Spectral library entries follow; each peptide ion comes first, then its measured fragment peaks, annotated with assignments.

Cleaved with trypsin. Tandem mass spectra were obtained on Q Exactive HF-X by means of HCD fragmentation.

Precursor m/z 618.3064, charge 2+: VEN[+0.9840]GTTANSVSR
102.057 [6] immonium E
111.940 [4]
129.104 [2]
138.057 [1]
145.063 [2]
175.122 [5] y1
183.116 [5]
201.126 [79] a2
217.289 [2]
217.311 [2]
229.122 [56] b2
245.081 [2] internal EN[+0.9840]
246.111 [2]
256.097 [4] internal N[+0.9840]GT-H2O
262.155 [10] y2
274.107 [3] internal N[+0.9840]GT
284.092 [4] internal EN[+0.9840]G-H2O
300.922 [4]
302.104 [2] internal EN[+0.9840]G
339.134 [4]
344.150 [4] b3
357.145 [6]
361.225 [5] y3
367.132 [5]
373.176 [2]
385.141 [4]
403.153 [2] internal EN[+0.9840]GT
410.172 [2]
419.125 [2]
437.729 [2] y9-H2O 2+
446.196 [2]
448.259 [11] y4
450.167 [6]
456.214 [2]
468.179 [5]
486.244 [5]
486.733 [2]
495.244 [9] y10-H2O 2+
504.249 [4] y10 2+
533.242 [2]
539.219 [3]
541.755 [6]
545.277 [2] y5-NH3
550.760 [4]
559.767 [3] y11-H2O 2+
562.303 [26] y5
568.773 [9] y11 2+
600.289 [3]
609.302 [4] precursor-H2O 2+
616.314 [2] y6-NH3
633.341 [29] y6
717.361 [2] y7-NH3
734.389 [32] y7
835.438 [15] y8
874.437 [2]
892.463 [17] y9
963.466 [2]
989.486 [9] y10-H2O
990.469 [7] y10-NH3
1007.490 [100] y10
1007.661 [2]
1008.730 [2]
1118.518 [5] y11-H2O
1136.530 [10] y11
Certainty: secure, 99%

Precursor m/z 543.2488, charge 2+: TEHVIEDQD
101.073 [8] immonium Q
101.109 [6]
102.057 [3] immonium E
110.073 [7] immonium H
129.104 [100]
130.088 [17]
133.063 [3]
134.047 [10] y1
147.115 [25]
185.168 [17]
197.168 [10]
213.162 [7]
224.179 [6]
225.163 [5]
227.070 [9]
237.139 [5]
242.190 [7]
244.096 [9] y2-H2O
245.080 [17] y2-NH3
246.185 [10]
300.087 [6]
317.223 [6]
339.209 [3]
340.193 [4]
357.219 [10]
360.110 [6] y3-NH3
368.161 [22] b3
376.707 [6]
396.194 [3]
400.262 [6]
412.226 [4]
412.701 [4] b7 2+
414.208 [3]
428.257 [7]
439.238 [5] a4
467.231 [22] b4
471.314 [4]
475.295 [4]
513.272 [8]
534.816 [4]
535.305 [10]
562.326 [4]
580.317 [13] b5
641.371 [4]
659.381 [41]
699.342 [3]
701.369 [3]
709.362 [7] b6
730.422 [26]
744.411 [5]
752.409 [5]
758.365 [5]
759.363 [6]
770.417 [5]
823.449 [3]
824.390 [6] b7
827.433 [5]
830.417 [4]
841.454 [18]
845.448 [56]
871.455 [4]
872.449 [9]
940.529 [11]
958.535 [31]
Certainty: secure, 99%

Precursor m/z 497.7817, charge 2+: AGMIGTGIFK
101.073 [3] a2
104.055 [22] immonium M
110.073 [2]
113.073 [1]
120.083 [14] immonium F
128.109 [2]
129.068 [2] b2
129.104 [3] y1-H2O
130.089 [2] y1-NH3
147.115 [3] y1
155.084 [2]
173.131 [100]
175.122 [15]
177.105 [2]
183.116 [1]
187.147 [6]
197.132 [1]
199.184 [3]
201.126 [39]
215.087 [3]
215.143 [1]
217.140 [7]
229.122 [5]
231.117 [1]
233.169 [8]
244.096 [2]
260.110 [9] b3
261.163 [2]
273.124 [2]
283.145 [1]
290.150 [3]
294.186 [8] y2
301.193 [1]
314.213 [2]
329.186 [2] internal IGTG
344.201 [2]
345.200 [3]
357.182 [2]
375.676 [2]
397.200 [2]
420.193 [2]
437.221 [8]
460.732 [1]
464.295 [2] y4
476.258 [1]
477.259 [7]
509.258 [15]
547.268 [2]
548.256 [4]
549.278 [1]
565.279 [26]
604.358 [1] y6-H2O
613.282 [2]
622.366 [24] y6
663.285 [3]
680.310 [42]
735.451 [13] y7
750.351 [1]
776.372 [2]
793.395 [52]
866.496 [1] y8
923.517 [2] y9
953.507 [3]
1017.505 [3]
Certainty: secure, 99%